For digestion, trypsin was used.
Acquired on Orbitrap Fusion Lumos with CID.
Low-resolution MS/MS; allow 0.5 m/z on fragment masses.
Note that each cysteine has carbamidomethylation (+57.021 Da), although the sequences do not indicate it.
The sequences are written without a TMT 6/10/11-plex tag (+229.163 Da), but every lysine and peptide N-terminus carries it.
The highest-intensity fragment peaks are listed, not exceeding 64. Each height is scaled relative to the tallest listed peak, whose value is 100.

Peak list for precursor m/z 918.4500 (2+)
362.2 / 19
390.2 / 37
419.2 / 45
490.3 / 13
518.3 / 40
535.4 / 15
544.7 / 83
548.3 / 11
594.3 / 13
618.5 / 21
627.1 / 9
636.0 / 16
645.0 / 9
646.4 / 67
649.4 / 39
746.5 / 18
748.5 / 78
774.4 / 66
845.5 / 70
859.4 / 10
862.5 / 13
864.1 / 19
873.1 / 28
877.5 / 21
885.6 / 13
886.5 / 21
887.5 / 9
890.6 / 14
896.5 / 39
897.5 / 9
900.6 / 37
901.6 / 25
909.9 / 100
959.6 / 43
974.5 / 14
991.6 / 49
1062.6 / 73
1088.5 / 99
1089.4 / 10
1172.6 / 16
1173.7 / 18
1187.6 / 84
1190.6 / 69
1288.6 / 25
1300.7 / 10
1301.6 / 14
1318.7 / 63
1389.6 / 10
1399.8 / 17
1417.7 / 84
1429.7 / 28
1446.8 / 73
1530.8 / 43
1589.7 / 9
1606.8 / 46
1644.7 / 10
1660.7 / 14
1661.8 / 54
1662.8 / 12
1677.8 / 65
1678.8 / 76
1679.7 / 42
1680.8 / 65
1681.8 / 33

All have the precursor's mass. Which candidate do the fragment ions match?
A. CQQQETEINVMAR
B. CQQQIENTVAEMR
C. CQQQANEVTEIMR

It is C, CQQQANEVTEIMR. Counting the matched b and y ions gives 9 for A, 11 for B and 22 for C.

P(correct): 99%
Annotation: 362.2 is a1, 390.2 is b1, 419.2 is y3, 490.3 is a2, 518.3 is b2, 548.3 is y4, 618.5 is a3, 646.4 is b3, 649.4 is y5, 746.5 is a4, 748.5 is y6, 774.4 is b4, 845.5 is b5, 877.5 is y7, 959.6 is b6, 974.5 is y8-NH3, 991.6 is y8, 1062.6 is y9, 1088.5 is b7, 1089.4 is b7 M+1, 1172.6 is y10-H2O, 1173.7 is y10-NH3, 1187.6 is b8, 1190.6 is y10, 1288.6 is b9, 1300.7 is y11-H2O, 1301.6 is y11-NH3, 1318.7 is y11, 1399.8 is b10-H2O, 1417.7 is b10, 1429.7 is y12-NH3, 1446.8 is y12, 1530.8 is b11, 1644.7 is b12-NH3, 1661.8 is b12, 1662.8 is b12 M+1